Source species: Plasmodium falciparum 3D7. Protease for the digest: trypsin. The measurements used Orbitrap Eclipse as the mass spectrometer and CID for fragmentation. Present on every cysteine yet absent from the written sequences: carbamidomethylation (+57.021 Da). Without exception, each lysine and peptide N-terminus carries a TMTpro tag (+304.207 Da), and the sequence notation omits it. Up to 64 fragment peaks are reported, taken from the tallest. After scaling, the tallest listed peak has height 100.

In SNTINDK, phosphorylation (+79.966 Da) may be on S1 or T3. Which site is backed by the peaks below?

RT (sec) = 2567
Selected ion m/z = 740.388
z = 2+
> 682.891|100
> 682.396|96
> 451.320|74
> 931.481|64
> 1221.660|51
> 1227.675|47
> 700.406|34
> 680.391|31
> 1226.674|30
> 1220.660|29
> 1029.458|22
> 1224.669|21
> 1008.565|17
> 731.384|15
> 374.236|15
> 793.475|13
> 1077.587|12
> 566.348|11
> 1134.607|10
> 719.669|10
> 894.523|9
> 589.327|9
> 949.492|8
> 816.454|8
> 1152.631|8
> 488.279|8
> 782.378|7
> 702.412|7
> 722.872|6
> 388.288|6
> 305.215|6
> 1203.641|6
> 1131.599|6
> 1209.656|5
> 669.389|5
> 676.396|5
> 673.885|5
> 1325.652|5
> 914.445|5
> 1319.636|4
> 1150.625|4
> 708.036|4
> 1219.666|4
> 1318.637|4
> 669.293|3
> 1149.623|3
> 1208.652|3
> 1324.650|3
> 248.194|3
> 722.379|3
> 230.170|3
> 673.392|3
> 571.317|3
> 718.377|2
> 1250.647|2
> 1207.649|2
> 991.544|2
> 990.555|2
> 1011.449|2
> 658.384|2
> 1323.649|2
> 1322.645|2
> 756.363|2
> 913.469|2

The ion evidence from y5 at 894.523 and y6 at 1008.565 matches a modified S1 and not a modification on T3. Site assignment: S1 (S(ph)NTINDK).

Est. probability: 99%
Assignments: [(451.320, "y1"), (566.348, "y2"), (680.391, "y3"), (793.475, "y4"), (894.523, "y5"), (1008.565, "y6"), (1029.458, "b6"), (990.555, "y6-H2O"), (991.544, "y6-NH3"), (488.279, "b2-H3PO4"), (589.327, "b3-H3PO4"), (669.293, "b3-H2O"), (702.412, "b4-H3PO4"), (782.378, "b4-H2O"), (816.454, "b5-H3PO4"), (931.481, "b6-H3PO4"), (1011.449, "b6-H2O"), (731.384, "prec-H2O²⁺"), (305.215, "whole tag")]